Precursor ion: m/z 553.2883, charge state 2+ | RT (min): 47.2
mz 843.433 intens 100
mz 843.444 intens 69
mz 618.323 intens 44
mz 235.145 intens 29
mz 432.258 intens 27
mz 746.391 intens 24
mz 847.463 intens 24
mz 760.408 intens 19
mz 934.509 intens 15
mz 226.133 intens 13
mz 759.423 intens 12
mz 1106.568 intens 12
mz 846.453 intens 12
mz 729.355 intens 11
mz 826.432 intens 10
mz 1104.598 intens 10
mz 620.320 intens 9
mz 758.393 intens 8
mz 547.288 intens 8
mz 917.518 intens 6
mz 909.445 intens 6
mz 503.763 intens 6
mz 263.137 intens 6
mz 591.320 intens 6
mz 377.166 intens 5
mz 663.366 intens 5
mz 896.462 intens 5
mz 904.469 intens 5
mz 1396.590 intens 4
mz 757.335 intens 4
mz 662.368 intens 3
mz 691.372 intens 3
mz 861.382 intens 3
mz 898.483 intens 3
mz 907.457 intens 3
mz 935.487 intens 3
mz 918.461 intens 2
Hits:
1. VYPQADSGLR (99%)
PTMs: none
Precursor error: +5.1 ppm
Intensity explained: 47%
Bonds covered: 5 of 9
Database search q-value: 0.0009
From protein: Nuclear pore complex protein Nup133 (XELAEV_18018579mg, A0A974DD84)
Location: 773-782
Observed mass: 1104.562 Da
Residues the ladder does not order: V1-Y2, S7-R10
Peak assignments:
  235.145 a(2)
  263.137 b(2)
  432.258 y(4)
  547.288 y(5)
  618.323 y(6)
  729.355 y(7)-NH3
  746.391 y(7)
  843.433 y(8)

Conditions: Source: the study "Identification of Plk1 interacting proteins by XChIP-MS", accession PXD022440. Organism of origin: Xenopus laevis. The study asks which chromatin-bound and nuclear proteins interact with Polo-like kinase 1 during unperturbed DNA replication in Xenopus egg extracts. Sperm nuclei replicated in extract for 15 or 60 minutes were cross-linked, their chromatin was sheared, and it was immunoprecipitated with anti-Plk1 or pre-immune control serum before shotgun proteomics. Conditions of this sample: material: chromatin immunoprecipitate from sperm nuclei replicated in egg extract; extract: formaldehyde cross-linked chromatin immunoprecipitation, in-gel tryptic digest. Proteolytic enzyme: trypsin. The data come from TripleTOF 4600.